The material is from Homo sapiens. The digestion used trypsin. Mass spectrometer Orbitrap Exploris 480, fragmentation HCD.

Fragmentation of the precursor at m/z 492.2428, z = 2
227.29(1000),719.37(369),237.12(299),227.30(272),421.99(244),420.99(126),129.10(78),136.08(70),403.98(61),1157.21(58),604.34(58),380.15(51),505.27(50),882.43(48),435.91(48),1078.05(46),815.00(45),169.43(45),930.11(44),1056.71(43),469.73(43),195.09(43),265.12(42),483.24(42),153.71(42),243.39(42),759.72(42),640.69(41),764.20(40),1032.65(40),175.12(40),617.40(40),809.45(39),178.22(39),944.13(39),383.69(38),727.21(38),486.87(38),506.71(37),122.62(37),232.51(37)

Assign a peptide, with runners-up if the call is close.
{"TYDVSRDK": 0.98}

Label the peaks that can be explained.
  129.10 y(1)-H2O
  136.08 Imm-Y
  237.12 a(2)
  265.12 b(2)
  380.15 b(3)
  483.24 p-H2O^2
  505.27 y(4)
  604.34 y(5)
  719.37 y(6)
  882.43 y(7)

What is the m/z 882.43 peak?
m/z 882.43 is due to y(7), that is, the last 7 residues (YDVSRDK), charge 1+.

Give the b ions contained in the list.
b2 and b3.